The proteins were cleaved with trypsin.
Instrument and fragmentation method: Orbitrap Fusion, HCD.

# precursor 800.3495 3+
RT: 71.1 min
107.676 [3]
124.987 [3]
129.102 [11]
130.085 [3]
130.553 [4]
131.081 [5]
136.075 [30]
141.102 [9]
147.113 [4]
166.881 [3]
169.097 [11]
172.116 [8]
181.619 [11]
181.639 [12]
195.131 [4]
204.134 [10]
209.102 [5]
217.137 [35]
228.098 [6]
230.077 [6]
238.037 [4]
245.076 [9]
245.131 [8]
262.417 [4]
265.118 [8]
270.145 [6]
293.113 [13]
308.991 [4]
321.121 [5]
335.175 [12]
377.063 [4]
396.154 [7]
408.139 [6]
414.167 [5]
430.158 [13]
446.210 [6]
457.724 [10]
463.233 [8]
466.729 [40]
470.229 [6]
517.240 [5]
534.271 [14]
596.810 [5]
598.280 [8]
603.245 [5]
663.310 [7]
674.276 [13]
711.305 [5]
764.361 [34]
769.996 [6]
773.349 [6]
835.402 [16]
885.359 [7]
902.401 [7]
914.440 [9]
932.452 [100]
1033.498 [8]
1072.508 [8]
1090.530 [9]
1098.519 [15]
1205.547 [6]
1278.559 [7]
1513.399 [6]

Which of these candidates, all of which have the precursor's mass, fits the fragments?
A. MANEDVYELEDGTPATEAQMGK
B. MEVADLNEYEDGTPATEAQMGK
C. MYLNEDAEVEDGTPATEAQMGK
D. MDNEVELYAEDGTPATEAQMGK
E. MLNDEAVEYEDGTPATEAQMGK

The answer is E. b and y ions with a match: 13 for A, 15 for B, 13 for C, 13 for D and 18 for E.

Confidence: 0.99
Peak assignments: 129.102 -> y(1)-H2O, 130.085 -> y(1)-NH3, 136.075 -> Y immonium, 141.102 -> int(PA-CO), 147.113 -> y(1), 169.097 -> int(PA), 204.134 -> y(2), 217.137 -> a(2), 230.077 -> int(ND), 245.076 -> int(DE), 245.131 -> b(2), 265.118 -> int(EY-CO), 270.145 -> int(TPA), 293.113 -> int(EY), 335.175 -> y(3), 408.139 -> int(YED), 430.158 -> int(NDEA), 446.210 -> y(4)-NH3, 457.724 -> y(9)-H2O++, 463.233 -> y(4), 466.729 -> y(9)++, 517.240 -> y(5)-NH3, 534.271 -> y(5), 598.280 -> int(PATEAQ), 603.245 -> b(5), 663.310 -> y(6), 674.276 -> b(6), 764.361 -> y(7), 773.349 -> b(7), 835.402 -> y(8), 885.359 -> b(8)-NH3, 902.401 -> b(8), 914.440 -> y(9)-H2O, 932.452 -> y(9), 1033.498 -> y(10), 1072.508 -> y(11)-H2O, 1090.530 -> y(11), 1205.547 -> y(12)